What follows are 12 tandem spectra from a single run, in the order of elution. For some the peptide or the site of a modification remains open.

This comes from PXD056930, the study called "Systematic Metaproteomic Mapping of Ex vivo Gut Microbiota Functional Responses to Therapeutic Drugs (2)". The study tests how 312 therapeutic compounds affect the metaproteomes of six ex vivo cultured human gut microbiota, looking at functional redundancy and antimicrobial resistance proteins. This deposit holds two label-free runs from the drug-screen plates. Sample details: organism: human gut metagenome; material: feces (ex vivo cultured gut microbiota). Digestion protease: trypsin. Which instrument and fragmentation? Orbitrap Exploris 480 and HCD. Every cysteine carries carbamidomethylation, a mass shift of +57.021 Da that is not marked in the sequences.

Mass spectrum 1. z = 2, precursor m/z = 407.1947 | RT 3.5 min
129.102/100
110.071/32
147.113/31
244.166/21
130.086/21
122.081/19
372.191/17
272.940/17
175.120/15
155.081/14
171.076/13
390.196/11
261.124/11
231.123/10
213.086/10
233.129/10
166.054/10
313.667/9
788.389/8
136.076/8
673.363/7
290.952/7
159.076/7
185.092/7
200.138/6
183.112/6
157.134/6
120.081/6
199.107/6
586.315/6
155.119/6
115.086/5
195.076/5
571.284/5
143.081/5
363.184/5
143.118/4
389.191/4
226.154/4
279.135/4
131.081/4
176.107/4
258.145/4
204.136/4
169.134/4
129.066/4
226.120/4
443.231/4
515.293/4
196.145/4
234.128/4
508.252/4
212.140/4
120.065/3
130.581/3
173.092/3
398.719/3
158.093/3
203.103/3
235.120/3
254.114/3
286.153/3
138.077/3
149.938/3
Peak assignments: none made
Call: unidentified
Observed mass: 812.375 Da

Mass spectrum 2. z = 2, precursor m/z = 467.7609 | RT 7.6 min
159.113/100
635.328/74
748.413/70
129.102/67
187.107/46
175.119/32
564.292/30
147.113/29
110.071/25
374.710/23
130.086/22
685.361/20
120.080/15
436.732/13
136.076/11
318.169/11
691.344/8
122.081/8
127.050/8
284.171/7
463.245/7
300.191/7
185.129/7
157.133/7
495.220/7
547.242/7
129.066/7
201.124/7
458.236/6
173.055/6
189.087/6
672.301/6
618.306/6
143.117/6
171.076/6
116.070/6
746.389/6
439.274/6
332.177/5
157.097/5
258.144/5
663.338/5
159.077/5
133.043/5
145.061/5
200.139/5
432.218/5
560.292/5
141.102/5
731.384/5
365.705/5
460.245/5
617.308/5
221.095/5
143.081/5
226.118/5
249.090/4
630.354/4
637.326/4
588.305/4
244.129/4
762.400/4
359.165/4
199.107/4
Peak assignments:
ion	m/z
a2	159.11
y5	635.33
y6	748.41
b2	187.11
y1	175.12
y4	564.29
y6++	374.71
y5++	318.17
y3	463.25
b3	300.19
internal-IA	185.13
internal-IA-CO	157.13
y5-NH3	618.31
imm C(cam)	133.04
y6-NH3	731.38
y6-H2O++	365.71
Call: SVIATCKR
Confidence: fair
Observed mass: 933.507 Da

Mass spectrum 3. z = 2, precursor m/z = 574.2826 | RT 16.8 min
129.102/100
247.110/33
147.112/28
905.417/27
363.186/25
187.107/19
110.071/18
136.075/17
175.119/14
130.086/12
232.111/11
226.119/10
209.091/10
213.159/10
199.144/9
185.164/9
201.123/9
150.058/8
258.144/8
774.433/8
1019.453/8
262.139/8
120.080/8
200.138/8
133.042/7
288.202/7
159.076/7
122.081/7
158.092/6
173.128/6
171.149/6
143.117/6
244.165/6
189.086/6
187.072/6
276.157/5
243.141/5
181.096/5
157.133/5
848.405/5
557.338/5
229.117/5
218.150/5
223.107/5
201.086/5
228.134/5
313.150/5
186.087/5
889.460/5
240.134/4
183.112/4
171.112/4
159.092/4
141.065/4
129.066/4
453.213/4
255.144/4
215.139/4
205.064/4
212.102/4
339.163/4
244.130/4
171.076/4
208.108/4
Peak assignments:
ion	m/z
y1-H2O	129.10
y1	147.11
y7	905.42
y1-NH3	130.09
b2-NH3	226.12
y2-H2O	258.14
y8	1019.45
y2	276.16
b2	243.14
imm W	159.09
y7++	453.21
Call: KNPNTWMEK
Confidence: fair
Observed mass: 1146.551 Da

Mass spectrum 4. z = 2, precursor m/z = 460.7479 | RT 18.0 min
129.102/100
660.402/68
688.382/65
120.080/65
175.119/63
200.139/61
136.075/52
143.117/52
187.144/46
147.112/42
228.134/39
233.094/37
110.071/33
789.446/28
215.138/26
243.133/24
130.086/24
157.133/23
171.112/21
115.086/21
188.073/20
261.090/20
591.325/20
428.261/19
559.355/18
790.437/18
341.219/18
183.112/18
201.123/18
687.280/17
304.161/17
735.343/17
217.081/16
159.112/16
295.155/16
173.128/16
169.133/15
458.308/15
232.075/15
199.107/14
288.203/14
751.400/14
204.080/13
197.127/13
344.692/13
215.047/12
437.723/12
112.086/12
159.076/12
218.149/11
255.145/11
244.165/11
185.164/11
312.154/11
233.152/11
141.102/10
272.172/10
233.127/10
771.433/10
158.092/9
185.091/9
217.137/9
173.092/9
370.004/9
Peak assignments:
ion	m/z
y6	660.40
y1	175.12
a2	233.09
y7	789.45
b2	261.09
y5	559.36
y4	458.31
imm R-NH3	112.09
y7-H2O	771.43
y1-NH3	158.09
Call: METTAIVR
Confidence: good
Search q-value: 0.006
Observed mass: 919.481 Da

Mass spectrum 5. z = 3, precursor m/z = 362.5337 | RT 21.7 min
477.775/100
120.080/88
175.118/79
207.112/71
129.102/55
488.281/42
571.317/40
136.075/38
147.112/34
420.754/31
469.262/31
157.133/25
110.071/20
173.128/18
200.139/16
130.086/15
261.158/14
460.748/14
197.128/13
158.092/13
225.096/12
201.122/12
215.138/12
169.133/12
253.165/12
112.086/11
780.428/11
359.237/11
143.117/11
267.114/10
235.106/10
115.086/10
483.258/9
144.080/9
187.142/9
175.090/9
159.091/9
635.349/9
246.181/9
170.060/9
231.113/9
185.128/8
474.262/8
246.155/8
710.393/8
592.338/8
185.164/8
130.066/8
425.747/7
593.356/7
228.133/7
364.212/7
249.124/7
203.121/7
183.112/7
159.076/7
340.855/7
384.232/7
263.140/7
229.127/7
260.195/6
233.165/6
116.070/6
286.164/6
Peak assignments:
ion	m/z
y8++	477.78
y1	175.12
y5	571.32
y7++	420.75
y8-NH3++	469.26
y1-NH3	158.09
imm R-NH3	112.09
y4	474.26
y6-NH3	710.39
y6++	364.21
internal-NIR	384.23
y5++	286.16
Call: MNIRPLADR
Confidence: good
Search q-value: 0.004
Observed mass: 1084.579 Da

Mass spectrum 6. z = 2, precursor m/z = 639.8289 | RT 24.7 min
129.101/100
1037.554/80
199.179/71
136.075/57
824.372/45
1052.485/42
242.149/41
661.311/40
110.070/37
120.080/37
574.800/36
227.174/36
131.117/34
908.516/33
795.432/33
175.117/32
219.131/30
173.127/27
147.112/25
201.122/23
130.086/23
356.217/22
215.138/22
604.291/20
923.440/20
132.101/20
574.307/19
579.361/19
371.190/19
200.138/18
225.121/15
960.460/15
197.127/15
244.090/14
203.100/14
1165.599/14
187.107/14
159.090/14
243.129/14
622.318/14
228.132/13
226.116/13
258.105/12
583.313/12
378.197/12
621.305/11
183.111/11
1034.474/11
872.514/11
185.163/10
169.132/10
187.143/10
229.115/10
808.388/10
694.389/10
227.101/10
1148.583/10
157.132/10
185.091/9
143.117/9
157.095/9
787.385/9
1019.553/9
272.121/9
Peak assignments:
ion	m/z
y1-H2O	129.10
a2	199.18
imm Y	136.08
y8	824.37
y10	1052.49
y7	661.31
b2	227.17
y1	147.11
y1-NH3	130.09
b3	356.22
y6	604.29
y9	923.44
y2-NH3	187.11
y4	378.20
y10-H2O	1034.47
Call: IIEVYGPESSGK
Confidence: good
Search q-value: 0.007
Observed mass: 1277.643 Da

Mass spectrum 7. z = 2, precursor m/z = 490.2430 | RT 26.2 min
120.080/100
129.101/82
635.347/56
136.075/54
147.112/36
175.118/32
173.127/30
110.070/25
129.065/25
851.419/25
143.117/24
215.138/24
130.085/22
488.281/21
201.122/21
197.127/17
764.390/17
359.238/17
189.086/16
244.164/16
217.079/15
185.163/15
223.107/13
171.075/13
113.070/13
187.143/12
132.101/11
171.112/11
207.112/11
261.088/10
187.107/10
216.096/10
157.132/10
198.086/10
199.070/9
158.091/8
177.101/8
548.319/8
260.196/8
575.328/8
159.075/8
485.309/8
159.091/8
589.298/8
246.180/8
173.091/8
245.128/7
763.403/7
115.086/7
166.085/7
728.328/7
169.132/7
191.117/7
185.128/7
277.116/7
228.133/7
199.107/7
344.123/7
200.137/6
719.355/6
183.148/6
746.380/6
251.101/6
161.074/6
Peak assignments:
ion	m/z
imm F	120.08
y5	635.35
y1	175.12
b2	129.07
y7	851.42
y4	488.28
y6	764.39
y3	359.24
b3	216.10
b3-H2O	198.09
y1-NH3	158.09
y6-H2O	746.38
Call: GASEFEALR
Confidence: good
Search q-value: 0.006
Observed mass: 978.471 Da

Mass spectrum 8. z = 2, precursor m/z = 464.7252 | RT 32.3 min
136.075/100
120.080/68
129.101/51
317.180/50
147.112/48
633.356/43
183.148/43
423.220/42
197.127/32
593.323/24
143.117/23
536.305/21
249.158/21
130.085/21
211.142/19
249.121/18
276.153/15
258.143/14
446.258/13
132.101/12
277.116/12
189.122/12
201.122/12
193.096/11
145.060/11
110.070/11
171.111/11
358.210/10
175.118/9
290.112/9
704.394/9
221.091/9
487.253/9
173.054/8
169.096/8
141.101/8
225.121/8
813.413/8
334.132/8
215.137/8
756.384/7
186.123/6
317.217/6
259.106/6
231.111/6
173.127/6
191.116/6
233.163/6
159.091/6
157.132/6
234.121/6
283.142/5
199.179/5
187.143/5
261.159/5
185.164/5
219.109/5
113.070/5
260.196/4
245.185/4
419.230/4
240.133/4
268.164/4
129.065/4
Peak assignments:
ion	m/z
imm Y	136.08
imm F	120.08
y1-H2O	129.10
y1	147.11
y5	593.32
y1-NH3	130.09
y4	446.26
y2-NH3	201.12
a2	145.06
b2	173.05
y7	813.41
y6	756.38
y3	317.22
Call: DGYFEVAK
Confidence: good
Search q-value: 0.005
Observed mass: 927.436 Da

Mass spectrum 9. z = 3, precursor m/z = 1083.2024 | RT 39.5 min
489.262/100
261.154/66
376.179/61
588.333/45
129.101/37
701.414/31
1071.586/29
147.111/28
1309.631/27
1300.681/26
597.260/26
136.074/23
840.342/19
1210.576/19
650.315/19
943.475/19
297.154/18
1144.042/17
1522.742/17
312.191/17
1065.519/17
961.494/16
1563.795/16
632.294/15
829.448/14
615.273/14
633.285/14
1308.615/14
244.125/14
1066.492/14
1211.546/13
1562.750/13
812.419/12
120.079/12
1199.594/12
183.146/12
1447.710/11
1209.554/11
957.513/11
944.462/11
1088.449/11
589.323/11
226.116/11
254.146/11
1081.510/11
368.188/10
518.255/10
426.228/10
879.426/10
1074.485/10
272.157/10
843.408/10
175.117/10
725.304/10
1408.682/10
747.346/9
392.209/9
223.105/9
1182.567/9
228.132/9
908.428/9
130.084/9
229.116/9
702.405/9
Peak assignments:
ion	m/z
y4	489.26
y2	261.15
y3	376.18
y5	588.33
y1-H2O	129.10
y6	701.41
y9	1071.59
y1	147.11
y11	1300.68
internal-PAQAND	597.26
imm Y	136.07
b6	650.32
b9-H2O	943.48
internal-PAQ	297.15
y20++	1144.04
internal-PIT	312.19
b9	961.49
b6-H2O	632.29
b6-NH3	633.29
y2-NH3	244.13
y13	1562.75
imm F	120.08
b9-NH3	944.46
b3-H2O	254.15
internal-PAQA	368.19
b5-H2O	518.26
internal-TNPI	426.23
b3	272.16
b8-NH3	843.41
y1-NH3	130.08
internal-LD	229.12
Call: LASYTNPITPAQANDQDFTQNQQLVLDNK
Confidence: good
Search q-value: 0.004
Observed mass: 3246.585 Da

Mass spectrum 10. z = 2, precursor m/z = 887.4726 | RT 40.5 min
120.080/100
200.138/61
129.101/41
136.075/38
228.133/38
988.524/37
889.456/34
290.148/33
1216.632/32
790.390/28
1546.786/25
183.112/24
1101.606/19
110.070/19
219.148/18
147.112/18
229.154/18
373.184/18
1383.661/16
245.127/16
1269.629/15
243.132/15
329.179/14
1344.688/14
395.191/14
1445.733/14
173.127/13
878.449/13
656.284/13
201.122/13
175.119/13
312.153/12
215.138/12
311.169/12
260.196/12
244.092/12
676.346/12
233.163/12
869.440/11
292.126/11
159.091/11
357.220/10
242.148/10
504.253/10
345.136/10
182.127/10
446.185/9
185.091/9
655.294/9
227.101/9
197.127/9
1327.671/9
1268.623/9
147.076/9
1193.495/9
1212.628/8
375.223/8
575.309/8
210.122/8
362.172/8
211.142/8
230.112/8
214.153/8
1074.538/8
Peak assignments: none made
Call: no confident match
Observed mass: 1772.931 Da

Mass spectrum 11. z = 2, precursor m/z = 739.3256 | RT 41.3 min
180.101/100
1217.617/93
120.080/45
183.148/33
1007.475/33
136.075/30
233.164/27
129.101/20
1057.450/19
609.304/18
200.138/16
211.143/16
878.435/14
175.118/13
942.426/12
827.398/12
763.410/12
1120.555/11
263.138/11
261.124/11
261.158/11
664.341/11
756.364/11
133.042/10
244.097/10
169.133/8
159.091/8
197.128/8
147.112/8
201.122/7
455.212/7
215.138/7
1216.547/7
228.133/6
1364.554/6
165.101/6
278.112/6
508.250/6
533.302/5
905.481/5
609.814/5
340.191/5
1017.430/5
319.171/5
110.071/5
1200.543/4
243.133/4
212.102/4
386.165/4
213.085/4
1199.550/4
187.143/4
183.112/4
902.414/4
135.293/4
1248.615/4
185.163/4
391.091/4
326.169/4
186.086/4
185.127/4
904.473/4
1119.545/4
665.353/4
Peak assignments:
ion	m/z
imm F	120.08
a2	233.16
y9	1057.45
y5	609.30
y1	175.12
y8	942.43
y7	827.40
b2	261.16
y6	756.36
imm C(cam)	133.04
y11	1364.55
y4	508.25
internal-CDD	391.09
Call: IFCDDAFTGFER
Confidence: firm
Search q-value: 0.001
Observed mass: 1476.637 Da

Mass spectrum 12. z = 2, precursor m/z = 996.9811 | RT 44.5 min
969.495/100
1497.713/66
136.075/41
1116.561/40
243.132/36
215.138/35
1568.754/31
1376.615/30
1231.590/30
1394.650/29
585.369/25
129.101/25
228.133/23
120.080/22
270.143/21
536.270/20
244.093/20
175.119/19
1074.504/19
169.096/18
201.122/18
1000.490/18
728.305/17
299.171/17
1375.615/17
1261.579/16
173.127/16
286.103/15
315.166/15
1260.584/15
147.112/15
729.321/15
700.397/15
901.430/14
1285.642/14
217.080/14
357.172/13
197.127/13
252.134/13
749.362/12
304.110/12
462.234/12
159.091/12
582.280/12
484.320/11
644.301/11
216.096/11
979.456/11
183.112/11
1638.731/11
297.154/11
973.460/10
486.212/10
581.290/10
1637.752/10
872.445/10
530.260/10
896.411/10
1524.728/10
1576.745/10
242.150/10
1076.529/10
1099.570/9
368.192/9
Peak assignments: none made
Call: no peptide assigned
Observed mass: 1991.948 Da